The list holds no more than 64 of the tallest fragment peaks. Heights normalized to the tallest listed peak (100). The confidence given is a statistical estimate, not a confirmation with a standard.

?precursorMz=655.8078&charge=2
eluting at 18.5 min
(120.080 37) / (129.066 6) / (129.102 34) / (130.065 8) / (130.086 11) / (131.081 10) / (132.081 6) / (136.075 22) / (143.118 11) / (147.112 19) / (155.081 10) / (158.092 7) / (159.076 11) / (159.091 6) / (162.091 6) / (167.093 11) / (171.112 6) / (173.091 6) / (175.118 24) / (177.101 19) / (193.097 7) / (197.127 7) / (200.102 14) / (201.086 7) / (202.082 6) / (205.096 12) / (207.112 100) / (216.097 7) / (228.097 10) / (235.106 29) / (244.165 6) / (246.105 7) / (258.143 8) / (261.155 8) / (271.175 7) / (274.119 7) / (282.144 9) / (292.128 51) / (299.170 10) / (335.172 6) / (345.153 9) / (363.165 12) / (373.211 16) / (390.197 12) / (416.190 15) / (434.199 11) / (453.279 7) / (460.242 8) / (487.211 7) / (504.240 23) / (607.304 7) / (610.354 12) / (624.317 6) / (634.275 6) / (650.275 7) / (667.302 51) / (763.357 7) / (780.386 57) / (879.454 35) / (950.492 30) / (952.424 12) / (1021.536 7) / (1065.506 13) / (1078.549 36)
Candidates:
- [Carbamidomethyl]-TSLTEDFSPEK	good, 85%
- something unlisted	speculative, 15%
Mods: carbamidomethylation on the N-terminus
Chemical formula: C56H87N13O23
Calculated monoisotopic mass: 1309.6038 Da
Precursor mass error: -2.1 ppm
Backbone bonds with an ion: 7 of 10
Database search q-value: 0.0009
Peaks accounted for:
mz,ion
147.112,y1
373.211,y3
607.304,y5
952.424,y8
1065.506,y9
159.076,b1
246.105,b2
460.242,b4
129.102,y1-H2O
130.086,y1-NH3
258.143,y2-H2O
228.097,b2-H2O
131.081,a1
120.080,immonium F

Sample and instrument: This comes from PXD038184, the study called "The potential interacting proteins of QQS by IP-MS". Taxonomy: Arabidopsis thaliana. Sample conditions: material: anthers; time: flower stage 12-15; extract: immunoprecipitate. enzyme=trypsin. Precursors were fragmented using HCD; instrument: LTQ.